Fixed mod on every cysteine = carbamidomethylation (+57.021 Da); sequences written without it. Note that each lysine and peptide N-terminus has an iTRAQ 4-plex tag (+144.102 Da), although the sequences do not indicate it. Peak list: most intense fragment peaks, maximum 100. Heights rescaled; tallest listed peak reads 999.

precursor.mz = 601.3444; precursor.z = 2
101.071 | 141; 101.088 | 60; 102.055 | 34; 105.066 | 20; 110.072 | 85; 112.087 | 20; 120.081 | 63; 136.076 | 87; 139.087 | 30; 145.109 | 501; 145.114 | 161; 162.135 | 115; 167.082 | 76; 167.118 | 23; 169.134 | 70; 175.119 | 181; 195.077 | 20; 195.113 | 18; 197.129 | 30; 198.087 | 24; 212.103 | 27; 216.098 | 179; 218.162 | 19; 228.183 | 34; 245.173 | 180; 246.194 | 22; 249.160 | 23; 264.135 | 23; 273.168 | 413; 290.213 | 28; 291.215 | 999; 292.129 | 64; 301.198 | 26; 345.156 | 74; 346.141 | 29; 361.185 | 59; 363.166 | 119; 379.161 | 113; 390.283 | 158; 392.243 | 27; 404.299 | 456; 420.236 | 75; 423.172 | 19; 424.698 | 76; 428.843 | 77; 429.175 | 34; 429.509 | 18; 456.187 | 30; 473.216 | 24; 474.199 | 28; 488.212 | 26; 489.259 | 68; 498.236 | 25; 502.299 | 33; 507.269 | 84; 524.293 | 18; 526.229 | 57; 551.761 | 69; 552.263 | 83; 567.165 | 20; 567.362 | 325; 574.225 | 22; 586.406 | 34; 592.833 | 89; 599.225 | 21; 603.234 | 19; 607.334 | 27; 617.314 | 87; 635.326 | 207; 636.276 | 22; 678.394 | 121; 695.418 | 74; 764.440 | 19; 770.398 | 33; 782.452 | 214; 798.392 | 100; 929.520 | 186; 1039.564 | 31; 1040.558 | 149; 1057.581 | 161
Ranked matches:
* QFSQYIK	secure
Mods: only the fixed ones | Monoisotopic mass: 1200.6746 Da | Share of listed intensity explained: 68% | Bond coverage: 6 of 6 | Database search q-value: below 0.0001 | Protein: Large ribosomal subunit protein uL18 (Rpl5, P47962) | Position in protein: 222-228 | Organism: Mus musculus
Peak labels: 101.071 is imm. Q, 120.081 is imm. F, 136.076 is imm. Y, 145.109 is whole tag, 198.087 is int. SQ-H2O, 216.098 is int. SQ, 245.173 is a1, 264.135 is int. QY-CO, 273.168 is b1, 291.215 is y1, 292.129 is int. QY, 345.156 is int. FSQ-H2O, 363.166 is int. FSQ, 379.161 is int. SQY, 392.243 is a2, 404.299 is y2, 420.236 is b2, 489.259 is b3-H2O, 507.269 is b3, 526.229 is int. FSQY, 567.362 is y3, 592.833 is precursor-NH3++, 607.334 is a4, 617.314 is b4-H2O, 635.326 is b4, 678.394 is y4-NH3, 695.418 is y4, 764.440 is y5-H2O, 770.398 is a5, 782.452 is y5, 798.392 is b5, 929.520 is y6

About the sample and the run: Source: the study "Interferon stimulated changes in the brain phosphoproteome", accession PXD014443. The sample is from Mus musculus. Sample conditions: material: primary astrocytes; extract: singly phosphorylated peptides; fraction: 2. The peptides result from digestion with trypsin. The measurements were made on Q Exactive.